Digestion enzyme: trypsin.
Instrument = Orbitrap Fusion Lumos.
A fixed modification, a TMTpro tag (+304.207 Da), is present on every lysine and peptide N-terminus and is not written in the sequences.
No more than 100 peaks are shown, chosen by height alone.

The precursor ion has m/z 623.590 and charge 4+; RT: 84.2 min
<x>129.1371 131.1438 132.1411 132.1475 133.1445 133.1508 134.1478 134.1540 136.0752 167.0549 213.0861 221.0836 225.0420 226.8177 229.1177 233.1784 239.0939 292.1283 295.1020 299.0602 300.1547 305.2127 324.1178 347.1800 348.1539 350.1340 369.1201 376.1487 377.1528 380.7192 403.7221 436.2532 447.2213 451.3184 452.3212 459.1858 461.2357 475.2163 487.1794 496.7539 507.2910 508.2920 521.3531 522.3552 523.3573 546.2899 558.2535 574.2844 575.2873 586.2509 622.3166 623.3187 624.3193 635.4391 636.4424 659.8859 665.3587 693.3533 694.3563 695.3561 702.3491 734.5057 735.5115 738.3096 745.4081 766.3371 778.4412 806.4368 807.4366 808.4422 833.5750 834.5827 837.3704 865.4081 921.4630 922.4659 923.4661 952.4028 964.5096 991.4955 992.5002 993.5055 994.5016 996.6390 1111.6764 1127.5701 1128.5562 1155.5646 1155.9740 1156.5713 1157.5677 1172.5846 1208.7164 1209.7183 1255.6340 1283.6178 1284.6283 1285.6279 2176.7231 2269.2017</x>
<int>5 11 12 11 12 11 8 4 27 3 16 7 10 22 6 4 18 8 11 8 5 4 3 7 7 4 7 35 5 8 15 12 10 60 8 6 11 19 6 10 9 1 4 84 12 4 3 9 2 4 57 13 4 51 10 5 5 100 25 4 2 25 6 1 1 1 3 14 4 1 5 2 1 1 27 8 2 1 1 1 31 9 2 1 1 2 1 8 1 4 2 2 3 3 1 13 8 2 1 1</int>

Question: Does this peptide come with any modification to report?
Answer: No reportable modification.

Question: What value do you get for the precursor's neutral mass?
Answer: Subtract 1.00728 from the m/z and multiply the result by 4: 2490.331 Da.

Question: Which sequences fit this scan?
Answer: MADAIDAYQPDYVVLAK (confidence 99%)

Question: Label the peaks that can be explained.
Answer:
* 693.3533 = b_4
* 522.3552 = y_2
* 451.3184 = y_1
* 635.4391 = y_3
* 376.1487 = int. PDY
* 992.5002 = b_7
* 136.0752 = Imm-Y
* 921.4630 = b_6
* 694.3563 = b_4 M+1
* 734.5057 = y_4
* 475.2163 = int. PDYV
* 213.0861 = int. PD
* 806.4368 = b_5
* 1283.6178 = b_9
* 523.3573 = y_2 M+1
* 133.1445 = reporter
* 132.1411 = reporter
* 436.2532 = b_1
* 132.1475 = reporter
* 131.1438 = reporter
* 133.1508 = reporter
* 636.4424 = y_3 M+1
* 993.5055 = b_7 M+1
* 507.2910 = b_2
* 574.2844 = int. PDYVV
* 134.1478 = reporter
* 292.1283 = int. YQ
* 1155.5646 = b_8
* 922.4659 = b_6 M+1
* 1284.6283 = b_9 M+1
* 452.3212 = y_1 M+1
* 735.5115 = y_4 M+1
* 229.1177 = int. ID
* 665.3587 = a_4
* 129.1371 = reporter
* 659.8859 = y_9-H2O++
* 377.1528 = int. PDY M+1
* 833.5750 = y_5
* 300.1547 = int. DAI
* 695.3561 = b_4 M+2
* 350.1340 = int. DAY
* 1156.5713 = b_8 M+1
* 305.2127 = cleaved tag
* 807.4366 = b_5 M+1
* 134.1540 = reporter
* 1208.7164 = y_8
* 778.4412 = a_5
* 1209.7183 = y_8 M+1
* 575.2873 = int. PDYVV M+1
* 994.5016 = b_7 M+2
* 1127.5701 = a_8
* 1285.6279 = b_9 M+2
* 923.4661 = b_6 M+2
* 1157.5677 = b_8 M+2
* 834.5827 = y_5 M+1
* 996.6390 = y_6
* 508.2920 = b_2 M+1
* 964.5096 = a_7
* 1255.6340 = a_9
* 808.4422 = b_5 M+2

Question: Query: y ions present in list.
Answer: y1, y2, y3, y4, y5, y6 and y8.

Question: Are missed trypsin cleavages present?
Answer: Zero missed sites.

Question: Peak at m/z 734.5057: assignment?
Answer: At m/z 734.5057: y_4, corresponding to the last 4 residues (VLAK), charge 1+.

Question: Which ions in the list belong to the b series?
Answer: b1, b2, b4, b5, b6, b7, b8 and b9.